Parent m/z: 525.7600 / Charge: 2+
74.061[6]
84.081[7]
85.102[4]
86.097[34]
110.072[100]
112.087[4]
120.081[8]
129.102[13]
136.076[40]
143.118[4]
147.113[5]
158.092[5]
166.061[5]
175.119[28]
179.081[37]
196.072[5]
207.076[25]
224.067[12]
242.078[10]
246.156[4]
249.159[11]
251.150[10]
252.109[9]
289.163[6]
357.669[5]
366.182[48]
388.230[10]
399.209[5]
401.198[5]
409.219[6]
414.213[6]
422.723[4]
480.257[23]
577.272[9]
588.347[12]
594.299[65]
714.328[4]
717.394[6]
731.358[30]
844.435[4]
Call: (+43.01)-YLHNAYAR 0.99
PTMs: carbamylation on the N-terminus; Formula: C47H67N15O13; Bonds covered: 7 of 7; Protein match: Chloride intracellular channel protein 2 (CLIC2, O15247); Species: Homo sapiens
Assigned peaks: 110.072 imm(H), 594.299 y5, 366.182 y6²⁺, 136.076 imm(Y), 179.081 a1, 86.097 imm(L/I), 731.358 y6, 175.119 y1, 207.076 b1, 480.257 y4, 251.150 LH internal, 577.272 y5-NH3, 252.109 HN internal, 414.213 y7-NH3²⁺, 409.219 y3, 357.669 y6-NH3²⁺, 158.092 y1-NH3, 844.435 y7, 246.156 y2, 422.723 y7²⁺, 714.328 y6-NH3, 112.087 imm(R-NH3)

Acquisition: Species sampled: Homo sapiens. Tissue protein digested; peptides fractionated by basic reversed-phase LC into 12 fractions; label-free LC-MS/MS on Q Exactive (data-dependent acquisition), duplicate injections. Conditions of this sample: material: lung tissue; clinical group: adjacent non-tumor lung; method: label-free LC-MS/MS, Q Exactive, basic reversed-phase fractionation; fraction: bRPLC fraction 12. The digest was prepared with trypsin. Spectra were acquired by HCD fragmentation.